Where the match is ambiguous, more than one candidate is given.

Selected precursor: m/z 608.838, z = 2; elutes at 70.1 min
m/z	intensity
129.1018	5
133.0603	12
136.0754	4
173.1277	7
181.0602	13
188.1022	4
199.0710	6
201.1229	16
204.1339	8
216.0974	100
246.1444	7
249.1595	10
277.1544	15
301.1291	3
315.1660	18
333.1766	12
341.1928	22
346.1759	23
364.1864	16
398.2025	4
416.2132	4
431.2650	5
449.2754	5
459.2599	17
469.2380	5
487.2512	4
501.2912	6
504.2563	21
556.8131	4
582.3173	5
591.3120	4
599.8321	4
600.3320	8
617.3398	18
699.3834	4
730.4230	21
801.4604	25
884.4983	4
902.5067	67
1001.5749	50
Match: SQVTALLYHGK
Estimated confidence: confident, 99%
Could also be: -
Modifications: none | Theoretical neutral mass: 1215.6612 Da | From protein: 50S ribosomal protein L17 (rplQ, C0CVF8) | Location: 4-14 | Protein's organism: [Clostridium] asparagiforme | Observed mass: 1215.661 Da | Order not shown by the fragments: S1-Q2, G10-K11
Fragment ions: 129.1018 y1-H2O; 136.0754 immonium Y; 173.1277 internal VT-CO; 188.1022 a2; 199.0710 b2-NH3; 201.1229 internal VT; 204.1339 y2; 216.0974 b2; 249.1595 internal LY-CO; 277.1544 internal LY; 301.1291 internal YH; 315.1660 b3; 341.1928 y3; 398.2025 b4-H2O; 416.2132 b4; 469.2380 b5-H2O; 487.2512 b5; 501.2912 y9++; 504.2563 y4; 556.8131 y10-NH3++; 599.8321 precursor-H2O++; 600.3320 b6; 617.3398 y5; 730.4230 y6; 801.4604 y7; 884.4983 y8-H2O; 902.5067 y8; 1001.5749 y9

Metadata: The sample was digested using trypsin. Spectra were acquired on Orbitrap Fusion.